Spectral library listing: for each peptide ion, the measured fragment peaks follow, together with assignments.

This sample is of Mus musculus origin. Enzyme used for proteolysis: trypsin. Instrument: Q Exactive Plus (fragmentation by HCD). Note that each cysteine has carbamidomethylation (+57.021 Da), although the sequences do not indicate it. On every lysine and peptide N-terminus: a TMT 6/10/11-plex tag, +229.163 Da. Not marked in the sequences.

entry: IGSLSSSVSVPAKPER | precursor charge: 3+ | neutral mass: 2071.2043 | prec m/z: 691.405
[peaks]
1226.493 = 57;
1128.640 = 48 "b10-18";
1112.657 = 149 "y8";
1047.582 = 134 "b9";
1029.574 = 135 "b9-18";
1025.624 = 66 "y7";
958.544 = 213;
958.041 = 149;
950.042 = 75;
926.558 = 674 "y6";
909.531 = 147 "y6-17";
865.482 = 77 "y15^2+";
861.485 = 212 "b7";
843.476 = 181 "b7-18";
836.502 = 43 "b13^2+";
829.505 = 44 "y5";
774.454 = 130 "b6";
770.459 = 51;
756.445 = 80 "b6-18";
752.448 = 63 "internal PAKPE";
687.421 = 170 "b5";
685.735 = 61 "precursor-17^3+";
669.411 = 58 "b5-18";
657.415 = 56;
600.390 = 203 "b4";
572.399 = 49 "a4";
556.834 = 72 "y8^2+";
529.353 = 74;
526.354 = 185 "internal PAK";
513.317 = 58 "y7^2+";
487.306 = 183 "b3";
469.296 = 46 "b3-18";
463.783 = 440 "y6^2+";
457.297 = 54;
455.768 = 84;
430.284 = 94;
422.242 = 82;
413.236 = 73;
401.213 = 164 "y3";
400.275 = 82 "b2";
384.187 = 49 "y3-17";
378.725 = 53;
376.274 = 46;
369.720 = 61;
344.214 = 69;
343.253 = 183 "b1";
335.210 = 55;
315.259 = 155 "a1";
256.128 = 80;
248.180 = 258;
230.169 = 1000 "whole tag";
227.102 = 74 "internal PE";
199.107 = 48 "internal PE-28";
188.159 = 58;
186.152 = 59;
176.159 = 52;
175.118 = 332 "y1";
173.149 = 42;
159.112 = 69;
136.075 = 48;
120.081 = 53;
112.087 = 45 "imm R-17";
110.071 = 134;
101.071 = 41
END
Certainty: confident, 99%

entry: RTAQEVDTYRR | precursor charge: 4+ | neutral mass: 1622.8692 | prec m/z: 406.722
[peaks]
815.454 = 39 "b5";
693.328 = 74 "y5-17";
669.385 = 50 "b4-17";
606.874 = 117;
578.302 = 72 "y4-17";
549.853 = 125;
541.328 = 105 "b3-17";
536.285 = 44;
533.764 = 52 "y8^2+";
525.252 = 132 "y8-17^2+";
515.278 = 551 "b7^2+";
504.948 = 140;
490.592 = 87;
489.926 = 99;
489.358 = 40;
481.324 = 151;
479.286 = 47;
477.255 = 184 "y3-17";
470.290 = 109 "b2-17";
469.735 = 86 "y7^2+";
466.277 = 47;
457.764 = 60 "b6^2+";
443.768 = 52;
442.296 = 57;
439.228 = 57;
423.811 = 176;
402.220 = 65 "precursor-18^4+";
395.967 = 62;
395.716 = 54;
394.233 = 309;
376.274 = 107;
374.721 = 615;
374.220 = 118;
369.243 = 75;
355.681 = 41 "y5^2+";
344.248 = 41;
343.710 = 219 "b4^2+";
329.712 = 117;
314.192 = 122 "y2-17";
309.061 = 54;
301.096 = 171;
298.168 = 1000 "y4^2+";
293.190 = 121;
292.688 = 93;
289.655 = 47 "y4-17^2+";
288.194 = 43;
279.681 = 41 "b3^2+";
276.155 = 279;
273.100 = 62;
262.207 = 39;
252.108 = 60;
237.122 = 91;
230.170 = 305 "whole tag";
200.641 = 189;
193.639 = 65 "b1^2+";
183.112 = 46;
175.118 = 410 "y1";
158.092 = 46 "y1-17";
136.075 = 182 "imm Y";
115.087 = 48;
112.087 = 102 "imm R-17";
110.071 = 192;
102.055 = 82 "imm E";
101.071 = 45 "imm Q"
END
Certainty: confident, 99%

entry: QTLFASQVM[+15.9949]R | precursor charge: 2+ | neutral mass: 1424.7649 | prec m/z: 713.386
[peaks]
1248.667 = 16;
1206.651 = 91;
1204.645 = 106;
1203.641 = 44;
1132.605 = 29;
1104.619 = 23 "b8";
1076.625 = 33 "a8";
1005.552 = 83 "b7";
1004.549 = 76 "y9-64";
987.535 = 24 "b7-18";
977.555 = 17 "a7";
903.501 = 46 "y8-64";
894.521 = 23;
877.495 = 40 "b6";
859.484 = 14 "b6-18";
790.463 = 50 "b5";
790.409 = 23;
719.426 = 74 "b4";
705.873 = 15;
691.433 = 25 "a4";
681.388 = 1000 "precursor-64^2+";
672.874 = 38;
672.380 = 34;
660.368 = 28;
659.374 = 22;
643.349 = 24 "y6-64";
579.376 = 19;
572.359 = 80 "b3";
572.313 = 18 "y5-64";
544.364 = 18 "a3";
459.275 = 70 "b2";
439.251 = 15;
431.280 = 17 "a2";
415.249 = 18;
395.734 = 28;
360.215 = 26;
358.227 = 121 "b1";
357.224 = 13 "y3-64";
345.151 = 18;
331.172 = 18;
330.233 = 77 "a1";
329.155 = 28;
305.127 = 16 "y2-17";
258.155 = 19 "y2-64";
248.180 = 114;
247.196 = 26;
241.129 = 34;
230.169 = 222 "whole tag";
216.121 = 13;
216.097 = 21;
201.100 = 19;
188.159 = 25;
176.159 = 24;
175.156 = 20;
175.118 = 148 "y1";
173.149 = 16;
158.092 = 31 "y1-17";
136.075 = 16;
120.080 = 27 "imm F";
110.071 = 30;
109.076 = 36;
107.967 = 23;
101.071 = 16 "imm Q";
100.087 = 50
END
Certainty: confident, 99%

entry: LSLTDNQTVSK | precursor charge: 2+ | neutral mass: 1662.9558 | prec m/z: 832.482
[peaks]
1506.827 = 118;
1505.820 = 35;
1490.793 = 63;
1489.796 = 59;
1435.790 = 29;
1321.709 = 88 "y10";
1304.658 = 29;
1289.685 = 28;
1234.675 = 30 "y9";
1201.657 = 32 "b9";
1165.582 = 38;
1121.594 = 100 "y8";
1102.589 = 54 "b8";
1084.582 = 30 "b8-18";
1020.552 = 64 "y7";
1001.539 = 56 "b7";
984.560 = 43;
967.539 = 50;
905.521 = 148 "y6";
890.510 = 32;
873.485 = 37 "b6";
823.959 = 361;
823.473 = 94 "precursor-18^2+";
813.407 = 68;
811.454 = 28;
810.964 = 61;
810.465 = 56;
802.451 = 49;
801.460 = 31;
791.479 = 38 "y5";
759.442 = 271 "b5";
754.410 = 29;
680.370 = 39;
663.420 = 114 "y4";
650.346 = 38;
644.414 = 61 "b4";
613.357 = 50;
562.374 = 109 "y3";
543.369 = 119 "b3";
515.375 = 57 "a3";
492.786 = 64;
470.112 = 45;
463.306 = 325 "y2";
457.333 = 32;
430.285 = 238 "b2";
402.290 = 35 "a2";
376.274 = 228 "y1";
345.196 = 32;
343.253 = 315 "b1";
321.155 = 41;
315.258 = 199 "a1";
248.180 = 37;
230.169 = 1000 "whole tag";
229.166 = 28;
212.102 = 29;
188.159 = 76;
186.152 = 50;
176.159 = 79;
175.156 = 46;
175.118 = 199;
173.149 = 55;
158.092 = 39;
136.075 = 71;
101.071 = 29 "imm Q"
END
Certainty: confident, 99%

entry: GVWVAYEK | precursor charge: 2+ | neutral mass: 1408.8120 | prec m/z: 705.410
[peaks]
1254.696 = 150;
1252.692 = 136;
1251.688 = 56;
1180.653 = 34;
1034.543 = 61 "b7";
1024.564 = 97 "y6";
978.999 = 35;
905.506 = 55 "b6";
838.484 = 113 "y5";
742.443 = 160 "b5";
739.416 = 247 "y4";
689.907 = 25;
682.898 = 25;
677.379 = 57;
671.406 = 220 "b4";
668.379 = 163 "y3";
643.411 = 79 "a4";
634.374 = 282;
633.354 = 41;
628.340 = 27;
612.253 = 28;
606.380 = 50;
582.836 = 68;
572.338 = 332 "b3";
571.341 = 24;
563.337 = 238;
544.344 = 88 "a3";
535.344 = 51;
505.317 = 120 "y2";
483.754 = 26;
479.253 = 22;
473.329 = 27;
410.236 = 33;
400.274 = 116;
386.259 = 366 "b2";
376.274 = 322 "y1";
372.280 = 72;
358.264 = 298 "a2";
351.730 = 39;
343.254 = 55;
329.238 = 49;
315.258 = 23;
301.243 = 44;
287.191 = 325 "b1";
286.154 = 42 "internal VW";
259.196 = 68 "a1";
258.159 = 42 "internal VW-28";
248.180 = 113;
247.128 = 38;
233.128 = 22;
230.169 = 1000 "whole tag";
188.159 = 117;
186.153 = 39;
184.096 = 23;
176.159 = 38;
175.156 = 30;
175.118 = 124;
173.149 = 46;
167.081 = 28;
159.091 = 48 "imm W";
155.081 = 41;
136.075 = 164 "imm Y";
120.081 = 90;
110.071 = 130
END
Certainty: confident, 99%